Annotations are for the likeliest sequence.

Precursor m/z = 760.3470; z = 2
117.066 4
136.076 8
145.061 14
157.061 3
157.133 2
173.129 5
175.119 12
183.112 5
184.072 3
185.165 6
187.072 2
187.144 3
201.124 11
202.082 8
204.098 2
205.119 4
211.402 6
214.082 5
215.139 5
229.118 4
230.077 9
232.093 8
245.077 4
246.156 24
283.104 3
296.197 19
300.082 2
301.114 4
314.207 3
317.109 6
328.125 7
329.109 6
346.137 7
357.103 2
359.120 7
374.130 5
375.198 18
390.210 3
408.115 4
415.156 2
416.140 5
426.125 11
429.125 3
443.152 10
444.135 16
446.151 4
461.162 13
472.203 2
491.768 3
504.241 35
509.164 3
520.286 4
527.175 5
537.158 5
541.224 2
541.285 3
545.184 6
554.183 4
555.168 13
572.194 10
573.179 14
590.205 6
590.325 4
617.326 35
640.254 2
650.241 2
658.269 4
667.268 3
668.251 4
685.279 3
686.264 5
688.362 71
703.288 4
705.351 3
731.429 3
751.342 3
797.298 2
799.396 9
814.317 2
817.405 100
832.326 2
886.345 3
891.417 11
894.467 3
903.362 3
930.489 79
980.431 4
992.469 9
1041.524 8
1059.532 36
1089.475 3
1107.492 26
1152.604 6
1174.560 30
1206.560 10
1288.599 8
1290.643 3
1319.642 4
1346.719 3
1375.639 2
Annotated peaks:
175.119 → y1
246.156 → y2
375.198 → y3
504.241 → y4
617.326 → y5
688.362 → y6
817.405 → y7
930.489 → y8
1059.532 → y9
1174.560 → y10
1288.599 → y11
1375.639 → y12
145.061 → b2
232.093 → b3
346.137 → b4
461.162 → b5
590.205 → b6
703.288 → b7
832.326 → b8
903.362 → b9
799.396 → y7-H2O
1041.524 → y9-H2O
214.082 → b3-H2O
328.125 → b4-H2O
329.109 → b4-NH3
443.152 → b5-H2O
444.135 → b5-NH3
572.194 → b6-H2O
573.179 → b6-NH3
685.279 → b7-H2O
686.264 → b7-NH3
814.317 → b8-H2O
886.345 → b9-NH3
117.066 → a2
204.098 → a3
751.342 → precursor-H2O²⁺
184.072 → internal SN-H2O
202.082 → internal SN
230.077 → internal ND
245.077 → internal DE
317.109 → internal SND
359.120 → internal NDE
374.130 → internal GSND
446.151 → internal SNDE
472.203 → internal NDEL
Best candidate: SGSNDELEALEEAR, probability 99%
Modified residues: none
Elemental formula: C60H98N18O28
Monoisotopic mass: 1518.6798 Da
Mass error: -0.2 ppm
Measured neutral mass: 1518.679 Da
Residues whose order the peaks leave open: S1-G2

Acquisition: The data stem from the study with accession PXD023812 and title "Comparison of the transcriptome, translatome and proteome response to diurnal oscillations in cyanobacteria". Origin (species): Synechocystis sp. PCC 6803 substr. GT-I. Experimental condition: strain: PCC 6803 substrain GT-I; material: cells; medium: BG-11; setting: turbidostat photobioreactor, artificial day-night light regime, 7% CO2. Proteins were cut into peptides with trypsin. Instrument used: Q Exactive HF. Fragmentation used: HCD.